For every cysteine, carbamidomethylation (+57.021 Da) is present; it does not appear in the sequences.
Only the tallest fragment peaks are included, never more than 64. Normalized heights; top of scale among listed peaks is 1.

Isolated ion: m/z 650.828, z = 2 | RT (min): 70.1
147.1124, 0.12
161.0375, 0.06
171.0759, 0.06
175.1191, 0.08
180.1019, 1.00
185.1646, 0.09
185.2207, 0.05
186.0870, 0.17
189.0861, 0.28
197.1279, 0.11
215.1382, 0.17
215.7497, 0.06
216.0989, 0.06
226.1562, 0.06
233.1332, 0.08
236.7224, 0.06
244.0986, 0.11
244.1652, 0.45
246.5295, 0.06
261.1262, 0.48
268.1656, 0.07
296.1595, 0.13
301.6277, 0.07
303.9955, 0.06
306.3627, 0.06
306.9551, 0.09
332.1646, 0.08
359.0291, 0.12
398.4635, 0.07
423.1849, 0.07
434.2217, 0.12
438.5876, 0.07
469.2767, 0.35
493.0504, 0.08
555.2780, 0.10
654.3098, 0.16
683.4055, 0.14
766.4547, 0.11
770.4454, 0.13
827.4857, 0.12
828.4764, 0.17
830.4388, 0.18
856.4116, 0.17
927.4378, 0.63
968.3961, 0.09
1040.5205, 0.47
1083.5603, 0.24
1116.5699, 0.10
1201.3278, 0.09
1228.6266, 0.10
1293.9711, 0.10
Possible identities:
1) IM(+15.99)IATTGYTGEK (99%)
Molecular formula: C56H93N13O20S
Backbone bonds with an ion: 6 of 11
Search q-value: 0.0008
Protein: Aminomethyltransferase (gcvT, Q6MQ03)
Residues: 180-191
Observed mass: 1299.641 Da
Ions assigned: y9 (927.4378) | b2 (261.1262) | y10 (1040.5205) | y8 (856.4116) | y6 (654.3098) | y1 (147.1124) | y4 (434.2217) | b2-CH4SO (197.1279) | a2 (233.1332) | int(M(+15.99)IA) (332.1646) | int(TTGY) (423.1849)

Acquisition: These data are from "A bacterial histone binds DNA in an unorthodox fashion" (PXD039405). Conditions of this sample: organism: Bdellovibrio bacteriovorus; material: cells; extract: whole cell extract; method: Q Exactive, HCD, 120 min gradient. Digestion of the proteins employed trypsin. Fragmentation type: HCD.